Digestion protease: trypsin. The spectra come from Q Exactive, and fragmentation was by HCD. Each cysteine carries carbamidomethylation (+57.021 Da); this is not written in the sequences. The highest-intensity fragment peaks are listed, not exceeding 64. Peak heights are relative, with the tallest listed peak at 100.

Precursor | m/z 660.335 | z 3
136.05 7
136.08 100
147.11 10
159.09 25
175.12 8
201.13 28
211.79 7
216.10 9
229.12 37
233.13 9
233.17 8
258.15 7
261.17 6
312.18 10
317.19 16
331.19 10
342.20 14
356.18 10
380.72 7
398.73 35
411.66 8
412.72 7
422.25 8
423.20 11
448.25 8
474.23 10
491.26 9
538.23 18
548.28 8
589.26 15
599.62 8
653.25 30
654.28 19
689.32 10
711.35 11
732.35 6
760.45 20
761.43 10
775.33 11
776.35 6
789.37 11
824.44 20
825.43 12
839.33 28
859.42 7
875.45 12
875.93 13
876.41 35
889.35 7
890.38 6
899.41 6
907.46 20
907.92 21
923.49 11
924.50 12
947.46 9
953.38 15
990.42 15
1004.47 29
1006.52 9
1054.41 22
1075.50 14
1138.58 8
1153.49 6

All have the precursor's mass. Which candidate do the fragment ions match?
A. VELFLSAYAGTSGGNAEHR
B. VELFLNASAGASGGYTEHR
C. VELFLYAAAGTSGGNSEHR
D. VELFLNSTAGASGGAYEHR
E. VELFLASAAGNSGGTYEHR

(D)

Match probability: 0.99
Identified fragments: 136.08 [imm Y], 229.12 [b2], 876.41 [y8], 1004.47 [y10], 201.13 [a2], 342.20 [b3], 1075.50 [y11], 875.93 [y17++], 789.37 [y7], 689.32 [y14++], 474.23 [y9++], 312.18 [y2], 216.10 [internal GAS], 175.12 [y1], 732.35 [y6]